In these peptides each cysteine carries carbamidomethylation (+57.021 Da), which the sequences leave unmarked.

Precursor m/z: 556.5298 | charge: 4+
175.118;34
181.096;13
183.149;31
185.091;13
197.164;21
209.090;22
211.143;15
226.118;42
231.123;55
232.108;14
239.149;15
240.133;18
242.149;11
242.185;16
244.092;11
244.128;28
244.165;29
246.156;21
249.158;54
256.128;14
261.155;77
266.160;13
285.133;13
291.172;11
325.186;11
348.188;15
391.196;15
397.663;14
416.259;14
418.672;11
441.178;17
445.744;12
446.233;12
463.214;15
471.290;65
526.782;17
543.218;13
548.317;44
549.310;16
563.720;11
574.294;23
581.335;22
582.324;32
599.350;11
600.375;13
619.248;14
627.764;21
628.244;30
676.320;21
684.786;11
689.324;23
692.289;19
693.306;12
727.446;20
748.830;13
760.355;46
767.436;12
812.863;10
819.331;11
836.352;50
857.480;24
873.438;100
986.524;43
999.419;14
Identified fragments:
244.128 y2-NH3
261.155 y2
266.160 b2
325.186 int(PIN)
471.290 y4
543.218 int(HFEE)
582.324 y5-NH3
599.350 y5
619.248 b10-NH3 2+
627.764 b10 2+
692.289 b11 2+
727.446 y6
748.830 b12 2+
Peptide: KHFEEHNSMNELKQPINK, 0.90
Chemical formula: C96H151N29O30S
Monoisotopic mass: 2222.0902 Da
Intensity explained: 23%
Bond coverage: 7 of 17
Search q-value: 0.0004

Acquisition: Sample origin: Homo sapiens. The sample: strain: MDA-MB-231; material: cell lysate; genotype: stable Flag-NUSAP1 expression; health: triple-negative breast cancer; treatment: MG132; dose: 10 µM; time: 6 h; extract: anti-Flag immunoprecipitation. Peptides were generated by digestion with trypsin. How were the spectra acquired? On Q Exactive HF, using HCD.